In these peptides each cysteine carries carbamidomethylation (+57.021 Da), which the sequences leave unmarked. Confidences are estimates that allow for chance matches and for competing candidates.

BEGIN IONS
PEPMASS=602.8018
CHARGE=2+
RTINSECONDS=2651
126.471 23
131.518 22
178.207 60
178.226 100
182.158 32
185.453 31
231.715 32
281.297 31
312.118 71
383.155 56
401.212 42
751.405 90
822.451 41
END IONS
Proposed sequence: (-17.03)-QAEAAGFK(+114.04)ASK, 0.65 or (-17.03)-QAEAAGFKASK(+114.04), 0.25
Localization is not certain.
Source protein: Intraflagellar transport protein 56 (IFT56, A0AVF1) | Organism: Homo sapiens | Observed mass: 1203.589 Da
Marked peaks under the best match: 312.12 is b3, 383.16 is b4, 401.21 is int K(+114.04)AS, 751.41 is y6, 822.45 is y7

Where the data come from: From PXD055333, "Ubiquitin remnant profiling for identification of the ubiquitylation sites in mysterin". The sample was obtained from Homo sapiens. Sample details: strain: HEK293T; material: cells; genotype: mysterin RING finger and RZ finger mutant (H4014N/H4509A) overexpression; extract: K-ε-GG ubiquitin remnant peptide enrichment. The protease here was trypsin. Mass spectrometer Orbitrap Fusion Lumos, fragmentation HCD.